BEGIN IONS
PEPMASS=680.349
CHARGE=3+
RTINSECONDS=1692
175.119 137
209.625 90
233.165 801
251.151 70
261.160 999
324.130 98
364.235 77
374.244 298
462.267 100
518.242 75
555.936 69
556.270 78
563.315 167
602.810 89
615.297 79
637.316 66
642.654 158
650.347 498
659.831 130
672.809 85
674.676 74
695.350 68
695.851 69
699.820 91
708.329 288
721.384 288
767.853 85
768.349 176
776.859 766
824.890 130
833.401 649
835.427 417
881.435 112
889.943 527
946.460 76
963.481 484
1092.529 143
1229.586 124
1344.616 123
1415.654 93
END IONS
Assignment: IFILHADHEQNASTSTVR
Chance of being right: 0.99
Other possibilities: none close
Modifications: none
Formula: C88H139N27O29
Share of listed intensity explained: 97%
Bonds covered: 15 of 17
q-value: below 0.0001
Source protein: Citrate synthase (cisY, Q0K8G2)
Location: 227-244
Protein's organism: Cupriavidus necator
Stretches of unproven order: S15-V17
Explained peaks:
y1+ 175.119
y4+ 462.267
y5+ 563.315
y6+ 650.347
y7+ 721.384
y8+ 835.427
y9+ 963.481
y10+ 1092.529
y11+ 1229.586
y11++ 615.297
y12+ 1344.616
y12++ 672.809
y13+ 1415.654
y13++ 708.329
y14++ 776.859
y15++ 833.401
y15+++ 555.936
y16++ 889.943
y17+++ 642.654
b2+ 261.160
b3+ 374.244
b10++ 602.810
b11++ 659.831
b12++ 695.350
y9-NH3+ 946.460
y13-NH3++ 699.820
y14-H2O++ 767.853
y14-NH3++ 768.349
y15-NH3++ 824.890
y16-NH3++ 881.435
a2+ 233.165
prec-NH3+++ 674.676
int(LH) 251.151
int(HAD) 324.130
int(ILH) 364.235
y15+++ M+1 556.270
b12++ M+1 695.851

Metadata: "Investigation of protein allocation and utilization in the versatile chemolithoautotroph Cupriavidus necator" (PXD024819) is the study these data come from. Sample: Cupriavidus necator H16. The sample: strain: H16 (DSM 428); genome: GCA_000009285.2; material: whole cells; setting: chemostat steady state; medium: minimal medium, ammonium limitation (fructose carbon source); dilution rate: 0.20 per hour. Peptides were generated by digestion with trypsin. MS2 spectra: HCD, acquired on Q Exactive HF.